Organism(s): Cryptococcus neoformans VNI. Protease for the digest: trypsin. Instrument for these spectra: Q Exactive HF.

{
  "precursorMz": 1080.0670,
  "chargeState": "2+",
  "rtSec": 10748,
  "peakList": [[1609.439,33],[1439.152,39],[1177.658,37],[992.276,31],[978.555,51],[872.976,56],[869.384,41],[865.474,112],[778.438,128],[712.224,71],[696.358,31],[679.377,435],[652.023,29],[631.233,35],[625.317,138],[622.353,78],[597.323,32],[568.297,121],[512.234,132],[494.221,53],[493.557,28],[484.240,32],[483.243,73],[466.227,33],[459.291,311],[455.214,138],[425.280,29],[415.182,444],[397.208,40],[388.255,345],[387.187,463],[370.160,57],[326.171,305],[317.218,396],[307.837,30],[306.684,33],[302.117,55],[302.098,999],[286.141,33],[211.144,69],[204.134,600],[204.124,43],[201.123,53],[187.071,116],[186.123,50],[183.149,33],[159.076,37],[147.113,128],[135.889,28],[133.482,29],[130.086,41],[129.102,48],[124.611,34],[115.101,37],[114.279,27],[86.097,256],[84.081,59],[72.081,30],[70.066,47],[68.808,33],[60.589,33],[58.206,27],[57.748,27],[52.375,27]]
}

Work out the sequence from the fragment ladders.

Precursor m/z = 1080.0670, charge = 2+, neutral mass = 2158.119 Da.

y series (read from the C-terminus; start 19.018, water plus a proton):
y1 147.113: +128.095 = K
y2 204.134: +57.021 = G
y3 317.218: +113.084 = L/I
y4 388.255: +71.037 = A
y5 459.291: +71.036 = A
y6 622.353: +163.062 = Y
y7 679.377: +57.024 = G
y8 778.438: +99.061 = V
y9 865.474: +87.036 = S
y10 978.555: +113.081 = L/I
y(n) 1177.658: +199.103 = a gap, perhaps A + Q
From the last y ion to the whole peptide (MH+): 981.47 = an unread stretch

Take a proton (1.007) as the start and read the b series from the N-terminus:
b(n) 187.071: +186.064 = a gap, perhaps W, or A + D, or E + G
b(n) 302.098: +115.027 = D
b(n) 415.182: +113.084 = L/I
b(n) 512.234: +97.052 = P
b(n) 625.317: +113.083 = L/I
b(n) 869.384: +244.067 = a gap, perhaps D + E

b 869.384 plus y 1177.658 differs from the neutral mass plus two protons by 113.09 = L/I

So far the sequence reads <186.064>DLPL<244.067>L<199.103>LSVGYAALGK, with masses in place of the unread parts. L is written for L/I.

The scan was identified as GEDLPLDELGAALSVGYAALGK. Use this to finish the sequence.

GE weighs 186.064, for the gap of 186.064.
DE weighs 244.070, for the gap of 244.067.
GAA weighs 199.096, for the gap of 199.103.
Total: 2158.116 Da calculated, 2158.119 Da from the precursor.

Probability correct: 99%
What each peak is: 70.066 [immonium P]; 72.081 [immonium V]; 84.081 [immonium K-NH3]; 86.097 [immonium L/I]; 129.102 [y(1)-H2O]; 130.086 [y(1)-NH3]; 147.113 [y(1)]; 159.076 [a(2)]; 183.149 [internal-LP-CO]; 186.123 [y(2)-H2O]; 187.071 [b(2)]; 201.123 [internal-LS]; 204.134 [y(2)]; 211.144 [internal-LP]; 302.098 [b(3)]; 317.218 [y(3)]; 326.171 [internal-DLP]; 387.187 [a(4)]; 388.255 [y(4)]; 415.182 [b(4)]; 455.214 [internal-EDLP]; 459.291 [y(5)]; 484.240 [a(5)]; 494.221 [b(5)-H2O]; 512.234 [b(5)]; 568.297 [internal-PLDEL]; 597.323 [a(6)]; 622.353 [y(6)]; 625.317 [b(6)]; 679.377 [y(7)]; 778.438 [y(8)]; 865.474 [y(9)]; 869.384 [b(8)]; 872.976 [y(18)++]; 978.555 [y(10)]; 1177.658 [y(13)]